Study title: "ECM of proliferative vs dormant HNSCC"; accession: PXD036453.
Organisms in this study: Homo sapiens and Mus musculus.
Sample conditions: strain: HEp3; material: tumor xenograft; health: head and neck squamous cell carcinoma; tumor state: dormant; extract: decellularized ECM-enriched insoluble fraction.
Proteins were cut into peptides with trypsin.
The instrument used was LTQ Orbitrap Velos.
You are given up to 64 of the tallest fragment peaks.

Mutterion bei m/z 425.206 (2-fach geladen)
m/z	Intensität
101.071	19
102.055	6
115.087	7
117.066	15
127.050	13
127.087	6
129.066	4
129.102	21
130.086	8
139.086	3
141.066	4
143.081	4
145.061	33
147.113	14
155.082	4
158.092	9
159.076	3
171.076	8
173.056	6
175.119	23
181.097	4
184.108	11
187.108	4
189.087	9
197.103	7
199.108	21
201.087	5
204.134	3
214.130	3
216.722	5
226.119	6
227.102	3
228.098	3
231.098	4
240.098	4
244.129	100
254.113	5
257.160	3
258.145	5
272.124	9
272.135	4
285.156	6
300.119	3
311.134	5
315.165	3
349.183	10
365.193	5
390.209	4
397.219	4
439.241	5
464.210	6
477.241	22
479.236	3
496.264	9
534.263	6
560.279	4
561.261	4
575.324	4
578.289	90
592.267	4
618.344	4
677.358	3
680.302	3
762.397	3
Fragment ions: y1 +R 175.119, y3 +TN 390.209, y4 +S 477.241, y5 +T 578.289, y6 +V 677.358, b1 +[Carbamidomethyl]-D 173.056, b2 +V 272.124, y1-NH3 158.092, y2-NH3 272.135, y5-H2O 560.279, b2-H2O 254.113, a1 145.061, a2 244.129, internal TS-H2O 171.076, internal TS 189.087
Rank 1: [Carbamidomethyl]-DVTSTNR [0.90]
Molecular formula: C32H56N12O15 | Share of listed intensity explained: 51% | Bonds covered: 5 of 6 | Organism: Mus musculus